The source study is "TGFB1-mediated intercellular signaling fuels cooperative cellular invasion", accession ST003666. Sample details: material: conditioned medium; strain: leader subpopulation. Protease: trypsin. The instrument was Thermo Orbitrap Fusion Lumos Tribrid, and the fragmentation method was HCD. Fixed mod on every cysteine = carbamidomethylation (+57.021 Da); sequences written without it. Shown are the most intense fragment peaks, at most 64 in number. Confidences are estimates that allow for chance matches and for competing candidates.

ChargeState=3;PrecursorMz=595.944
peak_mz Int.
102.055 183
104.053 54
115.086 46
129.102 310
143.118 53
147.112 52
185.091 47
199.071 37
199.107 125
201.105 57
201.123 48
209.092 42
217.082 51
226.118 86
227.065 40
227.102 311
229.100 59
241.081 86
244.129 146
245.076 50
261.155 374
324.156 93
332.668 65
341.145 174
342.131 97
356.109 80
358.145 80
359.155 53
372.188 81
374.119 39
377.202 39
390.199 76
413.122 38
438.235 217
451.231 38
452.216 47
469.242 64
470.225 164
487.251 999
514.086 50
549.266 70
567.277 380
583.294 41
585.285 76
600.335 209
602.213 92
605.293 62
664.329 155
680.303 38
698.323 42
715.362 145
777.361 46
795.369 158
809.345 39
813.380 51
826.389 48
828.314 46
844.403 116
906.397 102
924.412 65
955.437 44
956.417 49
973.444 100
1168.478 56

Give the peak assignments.
147.112 = y1+ | 261.155 = y2+ | 390.199 = y3+ | 487.251 = y4+ | 244.129 = y4++ | 600.335 = y5+ | 715.362 = y6+ | 844.403 = y7+ | 973.444 = y8+ | 585.285 = b5+ | 813.380 = b7+ | 129.102 = y1-H2O+ | 372.188 = y3-H2O+ | 469.242 = y4-H2O+ | 470.225 = y4-NH3+ | 826.389 = y7-H2O+ | 955.437 = y8-H2O+ | 956.417 = y8-NH3+ | 438.235 = b4-H2O+ | 567.277 = b5-H2O+ | 664.329 = b6-H2O+ | 332.668 = b6-H2O++ | 795.369 = b7-H2O+ | 924.412 = b8-H2O+ | 1168.478 = b10-H2O+ | 102.055 = a1+ | 199.107 = int PE-CO | 201.105 = int PM-CO | 209.092 = int PE-H2O | 217.082 = int ED-CO | 227.065 = int ED-H2O | 227.102 = int PE | 229.100 = int PM | 245.076 = int ED | 324.156 = int PEP | 341.145 = int PEN | 356.109 = int EED-H2O | 358.145 = int EPM | 374.119 = int EED | 602.213 = int PMEED | 104.053 = immonium M

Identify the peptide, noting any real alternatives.
ETKPEPMEEDLPENK (very strong, 99%)